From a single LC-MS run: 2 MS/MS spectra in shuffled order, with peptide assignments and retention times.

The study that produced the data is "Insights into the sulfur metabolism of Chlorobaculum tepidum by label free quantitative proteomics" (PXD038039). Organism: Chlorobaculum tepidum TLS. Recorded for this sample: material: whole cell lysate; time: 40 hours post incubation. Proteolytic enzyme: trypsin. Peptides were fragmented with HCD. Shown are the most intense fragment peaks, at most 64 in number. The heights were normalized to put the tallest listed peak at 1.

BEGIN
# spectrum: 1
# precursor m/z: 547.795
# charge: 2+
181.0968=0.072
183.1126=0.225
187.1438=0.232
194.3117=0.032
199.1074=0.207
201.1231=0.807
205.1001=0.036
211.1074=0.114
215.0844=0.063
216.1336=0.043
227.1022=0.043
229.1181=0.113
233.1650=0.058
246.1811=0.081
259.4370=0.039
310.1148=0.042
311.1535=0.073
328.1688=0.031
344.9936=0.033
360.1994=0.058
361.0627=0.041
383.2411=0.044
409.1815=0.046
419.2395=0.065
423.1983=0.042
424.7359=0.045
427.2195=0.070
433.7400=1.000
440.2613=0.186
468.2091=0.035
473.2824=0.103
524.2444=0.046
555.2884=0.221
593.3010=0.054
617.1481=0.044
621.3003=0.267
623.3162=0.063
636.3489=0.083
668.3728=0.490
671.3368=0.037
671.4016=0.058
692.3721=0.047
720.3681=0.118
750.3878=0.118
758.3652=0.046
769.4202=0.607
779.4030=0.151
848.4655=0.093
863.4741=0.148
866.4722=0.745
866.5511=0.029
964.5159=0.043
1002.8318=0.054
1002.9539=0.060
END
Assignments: 181.10 -> internal PT-H2O; 199.11 -> internal PT; 201.12 -> a2; 211.11 -> b2-H2O; 229.12 -> b2; 246.18 -> y2; 310.11 -> internal DGH; 383.24 -> y3; 409.18 -> internal DGHV; 423.20 -> internal LDGH; 424.74 -> y8-H2O++; 427.22 -> b4; 433.74 -> y8++; 440.26 -> y4; 555.29 -> y5; 621.30 -> internal PTLDGH; 668.37 -> y6; 769.42 -> y7; 848.47 -> y8-H2O; 866.47 -> y8
Top candidate: EVPTLDGHVK
ID confidence: 0.99
RT: 95.2 min

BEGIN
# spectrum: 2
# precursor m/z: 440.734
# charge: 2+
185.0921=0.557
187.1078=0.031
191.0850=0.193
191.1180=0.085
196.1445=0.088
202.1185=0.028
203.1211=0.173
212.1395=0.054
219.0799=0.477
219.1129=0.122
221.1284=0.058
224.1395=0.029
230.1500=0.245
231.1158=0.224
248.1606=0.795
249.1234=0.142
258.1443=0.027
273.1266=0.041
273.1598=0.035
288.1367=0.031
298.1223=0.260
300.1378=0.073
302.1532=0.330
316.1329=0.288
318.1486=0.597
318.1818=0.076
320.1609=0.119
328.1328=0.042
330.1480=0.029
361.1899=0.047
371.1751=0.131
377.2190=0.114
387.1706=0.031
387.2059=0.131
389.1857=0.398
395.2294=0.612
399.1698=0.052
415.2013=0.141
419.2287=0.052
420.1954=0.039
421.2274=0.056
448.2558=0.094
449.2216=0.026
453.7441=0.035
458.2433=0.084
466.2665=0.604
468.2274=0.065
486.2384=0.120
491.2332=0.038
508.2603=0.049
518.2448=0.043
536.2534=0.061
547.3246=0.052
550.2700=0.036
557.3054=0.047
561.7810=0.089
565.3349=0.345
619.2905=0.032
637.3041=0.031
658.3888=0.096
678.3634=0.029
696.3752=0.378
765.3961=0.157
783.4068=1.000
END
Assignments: 185.09 -> b2; 191.09 -> internal SM-CO; 191.12 -> internal AF-CO; 203.12 -> internal MV-CO; 219.08 -> internal SM; 219.11 -> internal AF; 221.13 -> internal FT-CO; 230.15 -> y2-H2O; 231.12 -> internal MV; 248.16 -> y2; 249.12 -> internal FT; 288.14 -> a3; 298.12 -> b3-H2O; 300.14 -> internal SMV-H2O; 302.15 -> internal MVA; 316.13 -> b3; 318.15 -> internal SMV; 318.18 -> internal VAF; 320.16 -> internal AFT; 377.22 -> y3-H2O; 387.21 -> a4; 389.19 -> internal SMVA; 395.23 -> y3; 415.20 -> b4; 419.23 -> internal VAFT; 448.26 -> y4-H2O; 449.22 -> internal MVAF; 458.24 -> a5; 466.27 -> y4; 468.23 -> b5-H2O; 486.24 -> b5; 547.32 -> y5-H2O; 565.33 -> y5; 678.36 -> y6-H2O; 696.38 -> y6; 765.40 -> y7-H2O; 783.41 -> y7
Top candidate: PSMVAFTK
ID confidence: 0.99
RT: 87.8 min